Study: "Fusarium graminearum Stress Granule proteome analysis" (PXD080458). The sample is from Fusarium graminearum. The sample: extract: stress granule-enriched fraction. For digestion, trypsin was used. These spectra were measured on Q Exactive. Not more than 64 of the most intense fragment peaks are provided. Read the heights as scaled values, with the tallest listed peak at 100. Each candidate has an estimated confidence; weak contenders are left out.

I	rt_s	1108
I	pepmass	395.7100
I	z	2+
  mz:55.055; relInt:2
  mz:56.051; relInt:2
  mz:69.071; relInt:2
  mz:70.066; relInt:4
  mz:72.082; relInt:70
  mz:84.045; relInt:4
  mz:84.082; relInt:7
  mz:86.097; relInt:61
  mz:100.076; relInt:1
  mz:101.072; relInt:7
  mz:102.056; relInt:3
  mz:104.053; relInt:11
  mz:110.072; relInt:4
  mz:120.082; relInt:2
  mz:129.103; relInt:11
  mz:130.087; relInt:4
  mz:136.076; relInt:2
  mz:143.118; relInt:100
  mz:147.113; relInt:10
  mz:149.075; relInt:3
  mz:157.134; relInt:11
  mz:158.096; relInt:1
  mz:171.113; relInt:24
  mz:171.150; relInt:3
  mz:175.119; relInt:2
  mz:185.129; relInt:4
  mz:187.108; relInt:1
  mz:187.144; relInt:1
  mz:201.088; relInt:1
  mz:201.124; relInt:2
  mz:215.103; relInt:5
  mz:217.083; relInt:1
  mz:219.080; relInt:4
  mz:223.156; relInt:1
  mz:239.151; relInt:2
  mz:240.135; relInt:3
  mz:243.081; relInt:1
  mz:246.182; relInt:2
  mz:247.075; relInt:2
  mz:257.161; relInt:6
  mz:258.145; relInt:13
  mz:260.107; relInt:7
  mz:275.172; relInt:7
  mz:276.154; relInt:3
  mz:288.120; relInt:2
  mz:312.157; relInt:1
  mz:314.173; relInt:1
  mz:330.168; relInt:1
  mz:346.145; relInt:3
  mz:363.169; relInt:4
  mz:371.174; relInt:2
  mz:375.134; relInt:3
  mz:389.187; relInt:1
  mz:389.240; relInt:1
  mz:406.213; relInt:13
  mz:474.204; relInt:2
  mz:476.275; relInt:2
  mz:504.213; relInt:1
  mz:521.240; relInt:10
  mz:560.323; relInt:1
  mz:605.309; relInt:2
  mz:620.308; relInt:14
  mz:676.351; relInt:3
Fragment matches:
m/z 72.082: imm V
m/z 84.045: imm Q-NH3
m/z 84.082: imm K-NH3
m/z 101.072: imm Q
m/z 104.053: imm M
m/z 129.103: y1-H2O
m/z 130.087: y1-NH3
m/z 143.118: a2
m/z 147.113: y1
m/z 171.113: b2
m/z 187.108: int VD-CO
m/z 215.103: int VD
m/z 219.080: int DM-CO
m/z 247.075: int DM
m/z 257.161: y2-H2O
m/z 258.145: y2-NH3
m/z 260.107: int MQ
m/z 275.172: y2
m/z 346.145: int VDM
m/z 375.134: int DMQ
m/z 389.187: y3-NH3
m/z 406.213: y3
m/z 474.204: int VDMQ
m/z 504.213: y4-NH3
m/z 521.240: y4
m/z 620.308: y5
Peptide call: AVVDMQK (firm, 99%)
Calculated monoisotopic mass: 789.4055 Da; Precursor error: -0.0 ppm; Protein: S-(hydroxymethyl)glutathione dehydrogenase (FUG_LOCUS35098, A0A2H3FJD4); Location: 373-379; Organism: Gibberella zeae; Neutral mass: 789.405 Da; Residues whose order the peaks leave open: A1-V2
Apparently also in the isolation window: IAESLEK (2+, m/z 395.22): b2 185.129, y2 276.154, b3 314.173, y3 389.240, y4 476.275, y6 676.351